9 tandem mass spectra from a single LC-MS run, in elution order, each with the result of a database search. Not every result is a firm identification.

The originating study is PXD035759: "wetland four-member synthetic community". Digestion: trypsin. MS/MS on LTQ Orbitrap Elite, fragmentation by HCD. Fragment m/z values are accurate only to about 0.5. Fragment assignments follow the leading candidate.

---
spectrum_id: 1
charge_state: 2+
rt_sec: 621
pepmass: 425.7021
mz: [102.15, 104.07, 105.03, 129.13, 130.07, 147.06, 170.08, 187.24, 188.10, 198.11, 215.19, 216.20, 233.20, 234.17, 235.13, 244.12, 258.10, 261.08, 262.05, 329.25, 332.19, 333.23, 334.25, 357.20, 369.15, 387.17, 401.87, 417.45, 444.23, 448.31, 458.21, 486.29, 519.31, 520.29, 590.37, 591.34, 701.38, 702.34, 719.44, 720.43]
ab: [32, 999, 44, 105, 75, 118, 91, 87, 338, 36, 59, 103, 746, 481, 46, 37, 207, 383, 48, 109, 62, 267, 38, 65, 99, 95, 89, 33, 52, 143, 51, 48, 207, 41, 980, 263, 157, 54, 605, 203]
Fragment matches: 102.15 (a1) | 129.13 (y1-H2O) | 147.06 (y1) | 187.24 (b2)
First choice: EGM(ox)DAALK
Probability correct: 0.55
Lower-ranked matches: LM(ox)EENAK 0.15; other 0.30
The fragments do not clearly separate these candidates.

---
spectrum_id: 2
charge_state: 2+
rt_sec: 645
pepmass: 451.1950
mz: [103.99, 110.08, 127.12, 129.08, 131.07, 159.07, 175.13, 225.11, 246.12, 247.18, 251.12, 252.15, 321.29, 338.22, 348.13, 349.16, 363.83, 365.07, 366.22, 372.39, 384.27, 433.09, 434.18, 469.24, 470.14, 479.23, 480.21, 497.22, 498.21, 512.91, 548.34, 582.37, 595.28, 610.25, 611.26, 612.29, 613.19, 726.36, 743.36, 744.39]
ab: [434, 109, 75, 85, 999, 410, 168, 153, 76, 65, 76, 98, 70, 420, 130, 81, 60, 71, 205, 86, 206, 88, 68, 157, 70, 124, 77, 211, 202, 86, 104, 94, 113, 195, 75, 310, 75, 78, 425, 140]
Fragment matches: no ion series assigned
First choice: no reliable match

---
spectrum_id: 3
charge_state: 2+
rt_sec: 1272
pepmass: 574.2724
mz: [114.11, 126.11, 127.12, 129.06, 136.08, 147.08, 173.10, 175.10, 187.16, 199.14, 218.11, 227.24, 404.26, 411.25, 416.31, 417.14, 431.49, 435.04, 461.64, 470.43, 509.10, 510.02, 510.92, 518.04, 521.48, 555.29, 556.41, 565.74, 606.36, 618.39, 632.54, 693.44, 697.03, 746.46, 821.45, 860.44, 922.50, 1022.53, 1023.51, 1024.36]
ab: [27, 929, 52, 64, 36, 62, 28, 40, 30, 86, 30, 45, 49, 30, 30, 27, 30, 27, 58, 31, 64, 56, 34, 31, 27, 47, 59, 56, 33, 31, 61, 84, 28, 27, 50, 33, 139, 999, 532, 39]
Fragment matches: no ion series assigned
First choice: unidentified

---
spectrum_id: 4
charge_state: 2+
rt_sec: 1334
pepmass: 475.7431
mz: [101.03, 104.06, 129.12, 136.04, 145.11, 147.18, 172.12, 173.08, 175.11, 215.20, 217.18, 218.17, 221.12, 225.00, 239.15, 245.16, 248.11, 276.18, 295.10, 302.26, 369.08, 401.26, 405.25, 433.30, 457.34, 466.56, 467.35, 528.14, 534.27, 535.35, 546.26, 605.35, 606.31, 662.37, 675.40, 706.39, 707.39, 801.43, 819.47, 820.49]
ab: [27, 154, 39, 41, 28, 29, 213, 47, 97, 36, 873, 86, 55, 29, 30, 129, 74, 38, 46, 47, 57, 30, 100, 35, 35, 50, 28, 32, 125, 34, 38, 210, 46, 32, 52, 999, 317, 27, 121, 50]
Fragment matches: 175.11 (y1) | 217.18 (a2) | 245.16 (b2) | 405.25 (y3) | 534.27 (y4) | 535.35 (y4 M+1) | 546.26 (b5) | 605.35 (y5) | 606.31 (y5 M+1) | 706.39 (y6) | 707.39 (y6 M+1) | 801.43 (y7-H2O) | 819.47 (y7) | 820.49 (y7 M+1)
First choice: MITAEMVR
Probability correct: 0.98

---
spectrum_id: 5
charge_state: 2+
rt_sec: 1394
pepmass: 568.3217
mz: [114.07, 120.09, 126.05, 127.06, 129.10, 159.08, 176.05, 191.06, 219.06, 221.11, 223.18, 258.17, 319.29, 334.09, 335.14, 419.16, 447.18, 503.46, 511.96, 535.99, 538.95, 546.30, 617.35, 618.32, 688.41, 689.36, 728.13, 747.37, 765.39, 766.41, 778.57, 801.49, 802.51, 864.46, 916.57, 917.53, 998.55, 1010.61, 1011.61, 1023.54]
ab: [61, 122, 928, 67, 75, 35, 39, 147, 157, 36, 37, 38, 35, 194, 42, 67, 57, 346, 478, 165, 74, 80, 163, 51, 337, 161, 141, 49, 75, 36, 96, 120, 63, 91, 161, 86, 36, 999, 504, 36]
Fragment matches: no ion series assigned
First choice: unassigned

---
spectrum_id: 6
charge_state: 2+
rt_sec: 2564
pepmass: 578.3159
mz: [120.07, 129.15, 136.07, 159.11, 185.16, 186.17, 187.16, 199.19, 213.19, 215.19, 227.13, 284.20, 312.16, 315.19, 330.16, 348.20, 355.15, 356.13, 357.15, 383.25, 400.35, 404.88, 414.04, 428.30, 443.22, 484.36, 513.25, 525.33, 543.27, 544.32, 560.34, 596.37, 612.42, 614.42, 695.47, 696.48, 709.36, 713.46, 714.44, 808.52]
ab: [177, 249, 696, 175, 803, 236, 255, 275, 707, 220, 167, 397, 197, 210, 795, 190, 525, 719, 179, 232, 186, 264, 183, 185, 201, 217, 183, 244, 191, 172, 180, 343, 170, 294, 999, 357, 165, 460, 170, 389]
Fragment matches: no ion series assigned
First choice: no confident match

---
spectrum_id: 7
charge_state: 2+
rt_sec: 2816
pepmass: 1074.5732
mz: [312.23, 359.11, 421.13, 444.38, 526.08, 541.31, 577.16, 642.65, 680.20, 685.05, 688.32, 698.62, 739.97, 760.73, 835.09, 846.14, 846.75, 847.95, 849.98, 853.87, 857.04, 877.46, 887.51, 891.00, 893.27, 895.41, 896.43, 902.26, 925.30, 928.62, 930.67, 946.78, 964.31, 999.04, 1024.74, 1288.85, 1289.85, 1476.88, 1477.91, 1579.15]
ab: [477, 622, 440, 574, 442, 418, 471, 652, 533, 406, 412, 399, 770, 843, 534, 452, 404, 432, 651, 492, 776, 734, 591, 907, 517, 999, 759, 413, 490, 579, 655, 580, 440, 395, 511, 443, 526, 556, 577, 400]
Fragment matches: no ion series assigned
First choice: none found

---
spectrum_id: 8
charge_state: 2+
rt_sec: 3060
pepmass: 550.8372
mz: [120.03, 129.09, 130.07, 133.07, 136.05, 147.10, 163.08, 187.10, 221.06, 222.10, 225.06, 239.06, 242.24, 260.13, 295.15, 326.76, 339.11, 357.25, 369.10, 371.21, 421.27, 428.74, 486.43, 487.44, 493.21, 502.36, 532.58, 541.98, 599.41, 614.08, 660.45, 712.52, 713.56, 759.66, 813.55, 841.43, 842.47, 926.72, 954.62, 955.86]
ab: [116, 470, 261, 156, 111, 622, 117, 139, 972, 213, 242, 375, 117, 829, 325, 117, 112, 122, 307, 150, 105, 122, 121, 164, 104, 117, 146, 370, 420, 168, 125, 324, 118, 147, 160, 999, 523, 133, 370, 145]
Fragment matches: 129.09 (y1-H2O) | 147.10 (y1) | 242.24 (y2-H2O) | 260.13 (y2) | 357.25 (b6++) | 371.21 (y3-NH3 or y6-H2O++) | 421.27 (b7++) | 502.36 (y4) | 541.98 (prec-H2O++) | 599.41 (b5) | 759.66 (y6) | 813.55 (a7) | 841.43 (b7) | 842.47 (b7 M+1) | 954.62 (b8)
First choice: DILKENKLK
Probability correct: 0.85
Lower-ranked matches: other 0.15

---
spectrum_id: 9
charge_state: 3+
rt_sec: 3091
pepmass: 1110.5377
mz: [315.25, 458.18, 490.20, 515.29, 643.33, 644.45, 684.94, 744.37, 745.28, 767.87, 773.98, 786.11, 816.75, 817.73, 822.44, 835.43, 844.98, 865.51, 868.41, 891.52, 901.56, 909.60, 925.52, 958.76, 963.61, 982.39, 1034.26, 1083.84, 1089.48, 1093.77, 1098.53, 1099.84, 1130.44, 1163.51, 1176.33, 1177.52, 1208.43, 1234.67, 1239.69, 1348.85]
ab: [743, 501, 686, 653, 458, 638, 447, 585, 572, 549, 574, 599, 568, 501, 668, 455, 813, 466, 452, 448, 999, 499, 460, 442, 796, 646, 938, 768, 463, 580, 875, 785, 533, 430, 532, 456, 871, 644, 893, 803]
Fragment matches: no ion series assigned
First choice: no confident match